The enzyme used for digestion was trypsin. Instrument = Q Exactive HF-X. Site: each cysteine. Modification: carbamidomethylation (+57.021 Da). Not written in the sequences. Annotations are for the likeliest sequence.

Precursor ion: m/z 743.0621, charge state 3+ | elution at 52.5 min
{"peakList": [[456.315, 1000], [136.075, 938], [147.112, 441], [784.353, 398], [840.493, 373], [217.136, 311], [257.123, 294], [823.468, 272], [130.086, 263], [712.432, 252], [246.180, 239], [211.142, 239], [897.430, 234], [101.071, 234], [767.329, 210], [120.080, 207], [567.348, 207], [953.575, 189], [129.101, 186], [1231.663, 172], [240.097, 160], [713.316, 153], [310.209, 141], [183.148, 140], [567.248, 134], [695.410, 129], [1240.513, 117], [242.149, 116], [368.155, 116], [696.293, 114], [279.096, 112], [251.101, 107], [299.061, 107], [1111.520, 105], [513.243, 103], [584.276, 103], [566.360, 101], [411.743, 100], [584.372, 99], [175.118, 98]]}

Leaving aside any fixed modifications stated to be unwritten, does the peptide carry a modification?
Nope.

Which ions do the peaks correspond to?
101.07 is immonium Q, 129.10 is y1-H2O, 130.09 is y1-NH3, 136.08 is immonium Y, 147.11 is y1, 183.15 is internal PL-CO, 211.14 is internal PL, 242.15 is internal LQ, 246.18 is y2, 251.10 is internal DY-CO, 257.12 is internal QQ, 279.10 is internal DY, 310.21 is internal PLV, 456.32 is y4, 513.24 is b5, 567.25 is b6-NH3, 567.35 is y5-NH3, 584.28 is b6, 584.37 is y5, 695.41 is y6-NH3, 696.29 is b7-NH3, 712.43 is y6, 713.32 is b7, 767.33 is b8-NH3, 784.35 is b8, 823.47 is y7-NH3, 840.49 is y7, 897.43 is b9, 953.58 is y8, 1111.52 is b11, 1231.66 is y10

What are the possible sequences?
AAQQNAEAIVDYLQQQPLVK
Probability: 99%
Competing matches: nothing close

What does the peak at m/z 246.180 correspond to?
m/z: 246.180 | Ion: y2 | Description: the last 2 residues (VK), charge 1+

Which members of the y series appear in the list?
y1, y2, y4, y5, y6, y7, y8 and y10.